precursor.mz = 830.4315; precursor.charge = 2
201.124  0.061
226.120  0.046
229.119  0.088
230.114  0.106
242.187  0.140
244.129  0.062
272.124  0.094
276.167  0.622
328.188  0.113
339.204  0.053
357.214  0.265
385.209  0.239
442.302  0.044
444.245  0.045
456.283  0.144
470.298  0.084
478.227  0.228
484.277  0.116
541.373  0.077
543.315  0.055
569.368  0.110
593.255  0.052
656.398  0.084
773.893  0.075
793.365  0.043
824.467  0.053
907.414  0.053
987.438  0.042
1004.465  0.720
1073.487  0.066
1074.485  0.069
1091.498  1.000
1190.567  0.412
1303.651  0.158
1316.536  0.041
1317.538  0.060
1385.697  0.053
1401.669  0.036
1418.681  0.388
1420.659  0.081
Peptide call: IKDLVSPNSLDSDTR [99%]
Calculated mass: 1658.8475 Da; Error: +0.6 ppm; Share of listed intensity explained: 84%; Backbone bonds with an ion: 11 of 14; Neutral mass: 1658.848 Da; Order not shown by the fragments: S9-L10, S12-D13, T14-R15
Annotated peaks: 276.167 [y2], 478.227 [y4], 593.255 [y5], 793.365 [y7], 907.414 [y8], 1004.465 [y9], 1091.498 [y10], 1190.567 [y11], 1303.651 [y12], 1418.681 [y13], 773.893 [y14++], 242.187 [b2], 357.214 [b3], 470.298 [b4], 569.368 [b5], 656.398 [b6], 987.438 [y9-NH3], 1073.487 [y10-H2O], 339.204 [b3-H2O], 442.302 [a4], 541.373 [a5], 201.124 [internal SL], 229.119 [internal DL], 244.129 [internal KD], 328.188 [internal DLV], 456.283 [internal KDLV], 1074.485 [y10-H2O iso1]

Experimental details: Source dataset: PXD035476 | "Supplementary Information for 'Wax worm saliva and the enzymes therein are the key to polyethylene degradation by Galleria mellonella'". Organism of origin: Galleria mellonella. The proteins had been digested by trypsin. The instrument used was Q Exactive HF.